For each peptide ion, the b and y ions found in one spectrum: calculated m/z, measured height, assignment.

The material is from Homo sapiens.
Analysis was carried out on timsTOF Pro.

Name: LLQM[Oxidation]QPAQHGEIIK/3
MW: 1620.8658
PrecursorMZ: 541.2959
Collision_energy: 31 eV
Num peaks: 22
227.175 43 b2
260.197 100 y2
280.176 25 y5++
348.706 54 y6++
355.234 48 b3
373.281 55 y3
448.253 45 y8++
496.780 84 y9++
502.324 54 y4
559.345 83 y5
625.303 55 b11++
630.328 28 b5
634.327 76 y11++
696.404 60 y6
698.356 60 y12++
727.381 27 b6
754.898 78 y13++
798.418 44 b7
824.462 44 y7
895.500 22 y8
992.552 88 y9
1120.611 48 y10

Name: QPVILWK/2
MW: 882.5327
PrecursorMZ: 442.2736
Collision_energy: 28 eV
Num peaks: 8
325.187 56 b3
333.192 34 y2
438.271 53 b4
446.276 64 y3
551.355 47 b5
559.360 100 y4
658.429 43 y5
755.481 13 y6

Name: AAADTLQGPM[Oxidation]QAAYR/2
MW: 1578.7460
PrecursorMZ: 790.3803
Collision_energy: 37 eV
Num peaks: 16
214.119 26 b3
329.146 42 b4
338.182 59 y2
409.219 41 y3
430.193 28 b5
480.257 35 y4
543.277 33 b6
608.315 26 y5
671.336 34 b7
728.357 43 b8
852.403 32 y7
909.425 100 y8
1037.483 75 y9
1150.567 58 y10
1251.615 20 y11
1366.642 10 y12

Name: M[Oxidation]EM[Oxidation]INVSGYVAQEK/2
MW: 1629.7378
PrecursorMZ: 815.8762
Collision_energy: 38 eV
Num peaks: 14
276.155 99 y2
277.085 48 b2
424.121 51 b3
475.251 100 y4
537.205 93 b4
574.320 23 y5
651.248 48 b5
737.383 31 y6
750.316 64 b6
794.404 76 y7
881.436 37 y8
1057.433 35 b9
1094.548 47 y10
1207.632 31 y11

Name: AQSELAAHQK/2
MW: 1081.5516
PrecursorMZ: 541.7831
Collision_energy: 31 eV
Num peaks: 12
275.171 25 y2
287.135 25 b3
412.230 28 y3
483.267 44 y4
529.262 29 b5
554.305 100 y5
600.299 25 b6
667.389 71 y6
671.336 5 b7
796.431 60 y7
808.395 27 b8
883.463 42 y8

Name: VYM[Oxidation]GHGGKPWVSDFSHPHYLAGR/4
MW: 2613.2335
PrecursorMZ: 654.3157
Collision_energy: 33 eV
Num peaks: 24
303.178 28 y3
358.696 100 y6++
407.222 54 y7++
410.174 28 b3
416.262 41 y4
475.751 53 y8++
519.267 47 y9++
565.266 67 b10++
579.325 92 y5
592.802 64 y10++
604.255 38 b5
650.315 54 y11++
661.276 57 b6
693.831 66 y12++
716.384 31 y6
743.365 49 y13++
813.437 83 y7
846.393 34 b8
884.931 41 y15++
950.495 21 y8
1006.000 45 y18++
1037.528 9 y9
1074.530 48 y19++
1184.596 34 y10

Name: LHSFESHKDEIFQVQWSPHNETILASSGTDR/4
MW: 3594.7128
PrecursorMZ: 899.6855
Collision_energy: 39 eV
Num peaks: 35
251.150 71 b2
338.182 56 b3
448.215 62 y4
483.743 67 b8++
510.770 90 y10++
535.247 11 y5
541.257 83 b9++
605.778 50 b10++
614.293 43 b5
622.279 34 y6
662.320 40 b11++
693.316 100 y7
700.842 88 y13++
701.325 51 b6
735.854 55 b12++
749.368 66 y14++
792.884 11 y15++
799.884 46 b13++
806.400 41 y8
838.384 89 b7
849.418 45 b14++
885.924 57 y16++
913.447 55 b15++
919.484 20 y9
949.953 96 y17++
999.487 48 y18++
1020.532 49 y10
1050.003 75 b17++
1063.517 50 y19++
1098.529 73 b18++
1137.051 21 y20++
1149.575 38 y11
1258.114 45 y22++
1263.618 55 y12
1315.628 28 y23++

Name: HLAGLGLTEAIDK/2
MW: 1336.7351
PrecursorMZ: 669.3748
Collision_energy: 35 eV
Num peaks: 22
251.150 47 b2
262.140 63 y2
322.187 30 b3
375.224 100 y3
379.209 27 b4
446.261 28 y4
492.293 45 b5
549.314 16 b6
575.304 17 y5
662.398 46 b7
676.351 33 y6
763.446 27 b8
789.435 16 y7
846.457 28 y8
892.489 19 b9
959.541 15 y9
963.526 28 b10
1016.562 27 y10
1076.610 17 b11
1087.599 62 y11
1191.637 13 b12
1200.683 32 y12